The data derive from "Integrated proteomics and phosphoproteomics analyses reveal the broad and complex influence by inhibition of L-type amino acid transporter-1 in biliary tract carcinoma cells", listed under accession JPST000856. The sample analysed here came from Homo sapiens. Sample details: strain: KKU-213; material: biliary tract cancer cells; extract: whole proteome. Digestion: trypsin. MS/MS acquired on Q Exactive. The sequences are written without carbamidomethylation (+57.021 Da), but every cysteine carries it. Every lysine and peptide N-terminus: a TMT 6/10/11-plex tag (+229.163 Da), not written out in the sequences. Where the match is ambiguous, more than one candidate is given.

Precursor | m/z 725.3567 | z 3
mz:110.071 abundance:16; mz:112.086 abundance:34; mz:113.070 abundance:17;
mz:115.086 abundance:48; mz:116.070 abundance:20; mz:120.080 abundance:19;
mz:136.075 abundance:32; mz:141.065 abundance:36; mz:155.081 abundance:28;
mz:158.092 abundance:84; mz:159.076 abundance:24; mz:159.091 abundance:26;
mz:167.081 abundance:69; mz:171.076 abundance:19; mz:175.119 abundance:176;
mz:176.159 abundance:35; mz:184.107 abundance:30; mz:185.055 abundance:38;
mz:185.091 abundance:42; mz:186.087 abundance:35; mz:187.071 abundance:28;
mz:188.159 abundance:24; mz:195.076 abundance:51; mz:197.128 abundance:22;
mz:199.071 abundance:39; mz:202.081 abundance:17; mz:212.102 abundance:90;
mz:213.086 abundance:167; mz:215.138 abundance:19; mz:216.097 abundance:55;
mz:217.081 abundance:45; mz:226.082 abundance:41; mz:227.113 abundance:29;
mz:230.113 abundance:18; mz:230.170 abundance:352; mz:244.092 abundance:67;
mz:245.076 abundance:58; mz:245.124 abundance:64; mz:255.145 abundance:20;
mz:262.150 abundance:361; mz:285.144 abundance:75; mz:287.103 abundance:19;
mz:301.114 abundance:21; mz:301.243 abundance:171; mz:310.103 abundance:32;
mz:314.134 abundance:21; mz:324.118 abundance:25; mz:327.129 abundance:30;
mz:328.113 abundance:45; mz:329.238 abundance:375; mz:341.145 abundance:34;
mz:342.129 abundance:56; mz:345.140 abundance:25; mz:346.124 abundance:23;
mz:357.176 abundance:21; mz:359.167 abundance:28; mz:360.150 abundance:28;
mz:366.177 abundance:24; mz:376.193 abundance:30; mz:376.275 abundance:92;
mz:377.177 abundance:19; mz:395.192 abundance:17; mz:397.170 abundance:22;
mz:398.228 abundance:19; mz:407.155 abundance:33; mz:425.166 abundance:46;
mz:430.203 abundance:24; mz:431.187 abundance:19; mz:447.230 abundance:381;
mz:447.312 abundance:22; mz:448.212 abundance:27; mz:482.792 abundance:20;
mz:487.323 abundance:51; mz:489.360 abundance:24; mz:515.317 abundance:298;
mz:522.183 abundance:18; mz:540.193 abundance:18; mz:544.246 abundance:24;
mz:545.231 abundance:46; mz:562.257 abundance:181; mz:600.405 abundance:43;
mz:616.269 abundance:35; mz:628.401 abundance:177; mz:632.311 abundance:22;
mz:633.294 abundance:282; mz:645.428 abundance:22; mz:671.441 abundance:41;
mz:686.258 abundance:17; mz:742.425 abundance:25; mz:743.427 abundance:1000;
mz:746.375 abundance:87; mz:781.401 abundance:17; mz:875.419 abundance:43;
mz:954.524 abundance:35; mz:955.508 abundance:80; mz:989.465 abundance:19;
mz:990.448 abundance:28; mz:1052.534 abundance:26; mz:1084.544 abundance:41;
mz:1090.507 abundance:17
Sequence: VWLDPN(+0.98)ETNEIANAN(+0.98)SR
Estimated confidence: strong, 95%
Modified residues: deamidation on N6 and deamidation on N15
Error: -0.3 ppm
Share of listed intensity explained: 73%
Backbone bonds with an ion: 15 of 16
Organism: Homo sapiens
Stretches of unproven order: P5-N6
Peak assignments: 743.427 is b4+, 329.238 is b1+, 262.150 is y2+, 230.170 is cleaved tag, 515.317 is b2+, 633.294 is y6+, 562.257 is y5+, 628.401 is b3+, 175.119 is y1+, 301.243 is a1+, 213.086 is int DP, 746.375 is y7+, 158.092 is y1-NH3+, 955.508 is b6+, 244.092 is int NE, 245.124 is y2-NH3+, 245.076 is int N(+0.98)E, 342.129 is int PN(+0.98)E, 216.097 is y4-NH3++, 487.323 is a2+, 545.231 is y5-NH3+, 217.081 is int N(+0.98)E-CO, 328.113 is int DPN(+0.98), 875.419 is y8+, 600.405 is a3+, 185.091 is int DP-CO, 1084.544 is b7+, 226.082 is int NE-H2O, 616.269 is y6-NH3+, 186.087 is int AN, 112.086 is imm R-NH3, 327.129 is int ETN-H2O, 360.150 is y3-NH3+, 187.071 is int AN(+0.98), 359.167 is y3-H2O+, 448.212 is y4+, 159.091 is imm W, 324.118 is int PN(+0.98)E-H2O, 345.140 is int ETN, 544.246 is y5-H2O+, 430.203 is y4-H2O+, 159.076 is int AN(+0.98)-CO, 346.124 is int N(+0.98)ET, 301.114 is int NAN(+0.98), 357.176 is int NEI, 989.465 is y9+, 377.177 is y3+, 431.187 is y4-NH3+, 1090.507 is y10+, 686.258 is int PN(+0.98)ETNE